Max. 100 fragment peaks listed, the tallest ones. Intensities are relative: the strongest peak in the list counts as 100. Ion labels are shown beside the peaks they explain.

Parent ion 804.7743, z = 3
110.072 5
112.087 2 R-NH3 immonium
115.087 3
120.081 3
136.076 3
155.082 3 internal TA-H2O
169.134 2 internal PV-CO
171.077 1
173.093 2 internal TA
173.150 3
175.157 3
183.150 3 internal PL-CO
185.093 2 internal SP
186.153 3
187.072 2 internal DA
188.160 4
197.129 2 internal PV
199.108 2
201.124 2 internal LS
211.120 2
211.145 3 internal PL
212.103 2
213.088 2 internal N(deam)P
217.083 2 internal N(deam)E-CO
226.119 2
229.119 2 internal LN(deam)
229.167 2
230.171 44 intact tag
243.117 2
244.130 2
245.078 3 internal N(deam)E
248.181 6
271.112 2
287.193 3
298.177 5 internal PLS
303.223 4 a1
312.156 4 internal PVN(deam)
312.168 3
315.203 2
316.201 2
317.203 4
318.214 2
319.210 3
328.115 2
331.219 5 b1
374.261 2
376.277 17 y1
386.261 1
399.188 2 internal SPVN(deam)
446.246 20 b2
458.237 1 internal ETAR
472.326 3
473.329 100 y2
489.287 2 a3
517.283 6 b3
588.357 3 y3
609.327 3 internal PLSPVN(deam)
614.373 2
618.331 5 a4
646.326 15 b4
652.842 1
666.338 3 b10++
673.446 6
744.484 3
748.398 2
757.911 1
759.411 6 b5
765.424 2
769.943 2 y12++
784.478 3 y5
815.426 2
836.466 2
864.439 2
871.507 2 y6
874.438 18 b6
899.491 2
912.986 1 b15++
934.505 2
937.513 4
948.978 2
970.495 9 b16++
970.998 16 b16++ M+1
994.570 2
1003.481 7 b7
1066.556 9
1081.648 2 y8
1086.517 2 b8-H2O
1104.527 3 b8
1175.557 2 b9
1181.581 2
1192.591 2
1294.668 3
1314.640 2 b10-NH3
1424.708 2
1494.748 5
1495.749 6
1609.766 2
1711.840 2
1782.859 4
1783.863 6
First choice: (tmt)-TDAELN(deam)ETARPLSPVN(deam)PK(tmt) (99%)
Modified residues: a TMT 6/10/11-plex tag on the N-terminus, deamidation on N6, deamidation on N16 and a TMT 6/10/11-plex tag on K18
Chemical formula: C99[13C]8H176N24[15N]2O36
Calculated monoisotopic mass: 2411.2950 Da
Intensity explained: 69%
Source protein: Trans-Golgi network integral membrane protein 1 (Tgoln1, Q62313)
Species: Mus musculus
Precursor neutral mass: 2411.301 Da

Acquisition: Sample from Mus musculus.